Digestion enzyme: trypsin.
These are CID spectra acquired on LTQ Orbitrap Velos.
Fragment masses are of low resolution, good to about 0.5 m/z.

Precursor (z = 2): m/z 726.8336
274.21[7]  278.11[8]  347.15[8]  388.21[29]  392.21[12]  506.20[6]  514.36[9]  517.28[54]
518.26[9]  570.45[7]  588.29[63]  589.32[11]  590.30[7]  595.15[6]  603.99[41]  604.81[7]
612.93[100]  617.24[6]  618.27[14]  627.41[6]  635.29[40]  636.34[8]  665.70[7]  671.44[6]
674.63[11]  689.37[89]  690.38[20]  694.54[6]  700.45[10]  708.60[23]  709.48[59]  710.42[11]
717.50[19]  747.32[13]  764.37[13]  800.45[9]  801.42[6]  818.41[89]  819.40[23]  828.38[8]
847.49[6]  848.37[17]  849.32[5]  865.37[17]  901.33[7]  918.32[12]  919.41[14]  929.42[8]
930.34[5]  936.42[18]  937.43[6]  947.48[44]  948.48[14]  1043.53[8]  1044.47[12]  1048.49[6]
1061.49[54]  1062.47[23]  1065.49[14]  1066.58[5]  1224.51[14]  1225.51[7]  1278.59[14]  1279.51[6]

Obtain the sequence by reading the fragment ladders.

With m/z 726.8336 and charge 2+, the precursor has a neutral mass of 1451.653 Da.

y-ion series, C-terminus onward, starting at 19.018 (water plus a proton):
y2 274.21: +255.19 = a gap that fits R + V (order open)
y3 388.21: +114.00 = N
y4 517.28: +129.07 = E
y5 588.29: +71.01 = A
y6 689.37: +101.08 = T
y7 818.41: +129.04 = E
y8 947.48: +129.07 = E
y9 1061.49: +114.01 = N
y10 1224.51: +163.02 = Y
From the last y ion to the intact peptide (MH+): 228.15 = a gap that fits D + L/I, or E + V, or M + P, or N + N (order open)

The b series goes from the N-terminus, and its starting value is a proton (1.007):
b(n) 392.21: +391.20 = an unassigned stretch
b(n) 506.20: +113.99 = N
b(n) 635.29: +129.09 = E
b(n) 764.37: +129.08 = E
b(n) 865.37: +101.00 = T
b(n) 936.42: +71.05 = A
b(n) 1065.49: +129.07 = E
b(n) 1278.59: +213.10 = a gap that fits G + R, or N + V (order open)
Taking water and the last b ion from MH+ leaves 156.06 = R

b 1278.59 plus y 274.21 differs from the neutral mass plus two protons by 99.13 = V

Partial sequence: <gap 228.15>YNEETAENVR.

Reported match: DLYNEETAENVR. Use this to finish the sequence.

228.15 Da is DL, whose residues add up to 228.111.
Total: 1451.653 Da calculated, 1451.653 Da from the precursor.

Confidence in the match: secure, 99%
Matched peaks: 274.21 [y2+] | 388.21 [y3+] | 392.21 [b3+] | 506.20 [b4+] | 517.28 [y4+] | 518.26 [y4+ isotope] | 570.45 [y5-H2O+] | 588.29 [y5+] | 589.32 [y5+ isotope] | 603.99 [y10-H2O++] | 612.93 [y10++] | 617.24 [b5-H2O+] | 618.27 [b5-NH3+] | 635.29 [b5+] | 636.34 [b5+ isotope] | 671.44 [y6-H2O+] | 689.37 [y6+] | 690.38 [y6+ isotope] | 747.32 [b6-NH3+] | 764.37 [b6+] | 800.45 [y7-H2O+] | 818.41 [y7+] | 819.40 [y7+ isotope] | 847.49 [b7-H2O+] | 848.37 [b7-NH3+] | 849.32 [b7-NH3+ isotope] | 865.37 [b7+] | 918.32 [b8-H2O+] | 919.41 [b8-NH3+] | 929.42 [y8-H2O+] | 936.42 [b8+] | 937.43 [b8+ isotope] | 947.48 [y8+] | 948.48 [y8+ isotope] | 1043.53 [y9-H2O+] | 1044.47 [y9-NH3+] | 1048.49 [b9-NH3+] | 1061.49 [y9+] | 1062.47 [y9+ isotope] | 1065.49 [b9+] | 1066.58 [b9+ isotope] | 1224.51 [y10+] | 1225.51 [y10+ isotope] | 1278.59 [b11+] | 1279.51 [b11+ isotope]